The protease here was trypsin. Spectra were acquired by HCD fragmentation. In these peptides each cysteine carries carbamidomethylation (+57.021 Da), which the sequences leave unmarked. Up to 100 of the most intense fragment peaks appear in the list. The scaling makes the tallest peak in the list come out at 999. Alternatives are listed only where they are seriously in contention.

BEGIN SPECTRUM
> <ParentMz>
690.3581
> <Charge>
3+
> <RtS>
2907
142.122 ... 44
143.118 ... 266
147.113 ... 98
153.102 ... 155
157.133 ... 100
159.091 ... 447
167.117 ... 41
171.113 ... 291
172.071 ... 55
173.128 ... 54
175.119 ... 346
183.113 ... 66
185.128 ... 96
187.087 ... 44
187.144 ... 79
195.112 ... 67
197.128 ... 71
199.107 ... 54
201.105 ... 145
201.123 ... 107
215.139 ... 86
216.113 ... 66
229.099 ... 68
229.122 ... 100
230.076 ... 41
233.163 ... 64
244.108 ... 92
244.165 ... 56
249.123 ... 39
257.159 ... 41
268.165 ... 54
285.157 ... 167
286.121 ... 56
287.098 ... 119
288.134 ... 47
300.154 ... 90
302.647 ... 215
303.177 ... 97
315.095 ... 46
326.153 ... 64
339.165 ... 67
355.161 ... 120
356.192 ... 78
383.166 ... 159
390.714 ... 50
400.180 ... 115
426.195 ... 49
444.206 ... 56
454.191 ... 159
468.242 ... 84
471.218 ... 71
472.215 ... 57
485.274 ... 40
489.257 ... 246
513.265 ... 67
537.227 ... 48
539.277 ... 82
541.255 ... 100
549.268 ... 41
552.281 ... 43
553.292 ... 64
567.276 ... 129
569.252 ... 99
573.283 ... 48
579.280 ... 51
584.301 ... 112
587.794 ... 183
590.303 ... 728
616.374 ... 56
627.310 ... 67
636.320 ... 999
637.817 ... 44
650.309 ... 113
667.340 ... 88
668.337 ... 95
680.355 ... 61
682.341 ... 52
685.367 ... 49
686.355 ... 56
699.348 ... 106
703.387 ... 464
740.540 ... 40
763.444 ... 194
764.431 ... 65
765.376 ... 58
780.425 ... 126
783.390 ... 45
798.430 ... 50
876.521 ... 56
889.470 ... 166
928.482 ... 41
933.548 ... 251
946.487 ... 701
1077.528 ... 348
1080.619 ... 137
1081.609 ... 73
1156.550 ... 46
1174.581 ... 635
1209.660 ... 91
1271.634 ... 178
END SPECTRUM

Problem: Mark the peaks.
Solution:
y1	175.119
y2	303.177
y3	489.257
y4	590.303
y5	703.387
y6	889.470
y7	946.487
y8	1077.528
y9	1174.581
y9++	587.794
y10	1271.634
y10++	636.320
b4	400.180
b5	513.265
b6	584.301
b8	798.430
y4-NH3	573.283
y5-NH3	686.355
y7-H2O	928.482
y9-NH3++	579.280
y10-H2O++	627.310
b6-NH3	567.276
b7-NH3	680.355
b8-H2O	780.425
a2	201.123
a5	485.274
int. GL-CO	143.118
int. LA-CO	157.133
int. PP-CO	167.117
int. GL	171.113
int. NG	172.071
int. LA	185.128
int. LT-CO	187.144
int. PP	195.112
int. LT-H2O	197.128
int. TP	199.107
int. PM-CO	201.105
int. LT	215.139
int. GW-CO	216.113
int. PM	229.099
int. DN	230.076
int. GW	244.108
int. NGL	285.157
int. PMG	286.121
int. DNG	287.098
int. TW	288.134
int. PPM	326.153
int. NGLA	356.192
int. PPMGW	569.252
int. PPMGWL	682.341
Imm-W	159.091

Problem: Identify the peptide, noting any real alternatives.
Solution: LDNGLALTPPMGWLTWQR - 0.99

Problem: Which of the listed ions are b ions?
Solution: b4, b5, b6 and b8.